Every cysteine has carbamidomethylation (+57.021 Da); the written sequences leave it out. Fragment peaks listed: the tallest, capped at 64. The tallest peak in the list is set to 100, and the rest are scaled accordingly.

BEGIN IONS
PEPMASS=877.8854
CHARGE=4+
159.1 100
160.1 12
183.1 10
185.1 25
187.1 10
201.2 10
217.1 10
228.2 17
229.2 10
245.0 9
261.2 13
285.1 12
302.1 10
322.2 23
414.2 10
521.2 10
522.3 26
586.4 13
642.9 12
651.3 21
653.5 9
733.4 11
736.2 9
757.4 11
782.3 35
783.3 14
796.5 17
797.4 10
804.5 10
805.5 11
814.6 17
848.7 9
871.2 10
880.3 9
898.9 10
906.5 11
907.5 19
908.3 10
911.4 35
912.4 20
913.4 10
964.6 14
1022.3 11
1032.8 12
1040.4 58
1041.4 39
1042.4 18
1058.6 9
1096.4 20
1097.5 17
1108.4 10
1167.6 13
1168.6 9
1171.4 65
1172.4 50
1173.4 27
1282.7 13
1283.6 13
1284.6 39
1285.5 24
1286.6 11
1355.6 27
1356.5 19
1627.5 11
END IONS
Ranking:
1. GGLWDDDDAPR(+10.01)PSQFEEDLALMEEMEAEHR(+10.01) (0.99)
Molecular formula: C135[13C]12H218N32[15N]8O55S2
Calculated mass: 3507.5098 Da
Mass error: +0.8 ppm
Matched intensity: 60%
From protein: DNA polymerase delta catalytic subunit (POLD1, P28340)
Residues: 20-49
Order not fixed by the main ion series: G1-L3, D5-A9, P10-P12, S13-E16, E17-L19, A27-E28
Fragment ions: 159.1 [imm. W] | 185.1 [y1] | 228.2 [b3] | 322.2 [y2] | 414.2 [b4] | 522.3 [y4] | 586.4 [y9(2+)] | 642.9 [y10(2+)] | 651.3 [y5] | 653.5 [b12(2+)] | 782.3 [y6] | 783.3 [y6 isotope] | 898.9 [b16(2+)] | 911.4 [y7] | 912.4 [y7 isotope] | 1032.8 [y26(3+)] | 1040.4 [y8] | 1041.4 [y8 isotope] | 1171.4 [y9] | 1172.4 [y9 isotope] | 1282.7 [y21(2+)] | 1284.6 [y10] | 1285.5 [y10 isotope] | 1355.6 [y11] | 1356.5 [y11 isotope]

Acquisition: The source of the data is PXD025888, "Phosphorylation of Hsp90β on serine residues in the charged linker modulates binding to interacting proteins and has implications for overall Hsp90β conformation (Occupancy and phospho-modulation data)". Species: Homo sapiens. Acquired on Orbitrap Fusion. Fragment m/z values are accurate only to about 0.5.